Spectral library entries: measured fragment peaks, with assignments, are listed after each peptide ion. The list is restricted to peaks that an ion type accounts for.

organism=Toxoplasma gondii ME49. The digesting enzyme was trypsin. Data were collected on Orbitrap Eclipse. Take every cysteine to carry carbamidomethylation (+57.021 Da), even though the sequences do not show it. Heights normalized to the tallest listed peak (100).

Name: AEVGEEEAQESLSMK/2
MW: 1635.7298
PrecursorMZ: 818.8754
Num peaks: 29
102.055 15 imm. E
129.101 15 y(1)-H2O
130.085 9 y(1)-NH3
147.113 12 y(1)
157.097 11 internal VG
173.092 45 a(2)
187.071 24 internal GE
201.087 100 b(2)
241.081 12 internal EE-H2O
258.109 10 internal QE
259.093 11 internal EE
278.155 11 y(2)
286.139 11 internal EVG
300.157 10 b(3)
316.115 11 internal GEE
365.186 39 y(3)
486.219 9 b(5)
565.303 30 y(5)
615.268 11 b(6)
694.346 35 y(6)
805.381 15 y(7)-NH3
822.405 28 y(7)
893.440 63 y(8)
1004.479 15 y(9)-H2O
1022.483 48 y(9)
1151.528 51 y(10)
1319.577 11 y(12)-H2O
1337.594 94 y(12)
1436.656 18 y(13)
Confidence: confident

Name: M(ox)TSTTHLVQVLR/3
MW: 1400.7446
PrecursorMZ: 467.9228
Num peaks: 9
110.071 100 imm. H
158.092 16 y(1)-NH3
175.119 88 y(1)
288.203 30 y(2)
432.776 37 y(7)(2+)
515.331 46 y(4)
614.402 54 y(5)
727.486 62 y(6)
864.547 31 y(7)
Confidence: confident

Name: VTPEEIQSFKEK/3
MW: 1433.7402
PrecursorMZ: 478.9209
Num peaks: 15
120.080 64 imm. F
129.101 100 y(1)-H2O
130.086 43 y(1)-NH3
147.112 78 y(1)
173.128 92 a(2)
201.123 49 b(2)
356.145 73 internal PEE
412.216 62 y(10)(3+)
469.229 30 internal PEEI
617.820 95 y(10)(2+)
638.352 58 y(5)
766.409 32 y(6)
879.495 36 y(7)
1008.537 51 y(8)
1137.579 43 y(9)
Confidence: confident